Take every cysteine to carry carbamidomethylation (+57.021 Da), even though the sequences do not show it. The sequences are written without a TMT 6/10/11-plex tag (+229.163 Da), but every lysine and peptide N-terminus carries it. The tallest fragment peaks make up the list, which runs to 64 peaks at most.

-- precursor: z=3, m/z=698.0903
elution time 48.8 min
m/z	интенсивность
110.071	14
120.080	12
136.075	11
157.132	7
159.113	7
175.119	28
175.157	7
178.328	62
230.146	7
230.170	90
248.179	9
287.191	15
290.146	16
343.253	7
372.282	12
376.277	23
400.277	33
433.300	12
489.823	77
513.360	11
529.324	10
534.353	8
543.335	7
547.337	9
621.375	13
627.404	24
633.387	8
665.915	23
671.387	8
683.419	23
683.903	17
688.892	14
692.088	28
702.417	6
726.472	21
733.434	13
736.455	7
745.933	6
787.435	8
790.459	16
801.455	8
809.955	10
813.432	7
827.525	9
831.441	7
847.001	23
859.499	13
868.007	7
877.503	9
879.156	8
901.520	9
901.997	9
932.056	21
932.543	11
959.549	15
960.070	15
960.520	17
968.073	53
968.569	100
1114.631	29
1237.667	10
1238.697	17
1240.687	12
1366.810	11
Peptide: GILNVTATDKSTGK [99%]
Chemical formula: C83[13C]12H165N20[15N]3O28
Theoretical neutral mass: 2091.2508 Da
Mass error: -0.8 ppm
Explained intensity: 44%
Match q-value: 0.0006
Precursor neutral mass: 2091.249 Da
Specificity: one end was not made by the enzyme
Residues whose order the peaks leave open: A7-T8
Interpreted peaks:
intact tag 230.170
b1 287.191
a2 372.282
y1 376.277
b2 400.277
y2 433.300
y5^2 489.823
b3 513.360
y3 534.353
y6^2 547.337
y4 621.375
b4 627.404
y8^2 633.387
y9^2 683.903
precursor-H2O^3 692.088
b5 726.472
y10^2 733.434
b10^2 736.455
y11^2 790.459
b6 827.525
y12^2 847.001
b9 1114.631
y9 1366.810

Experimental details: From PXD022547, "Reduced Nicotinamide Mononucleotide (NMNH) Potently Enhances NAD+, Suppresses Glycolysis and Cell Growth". The specimen is from Homo sapiens. Recorded for this sample: material: cultured cells. Proteolysis: trypsin. Measured on Orbitrap Fusion Lumos (HCD).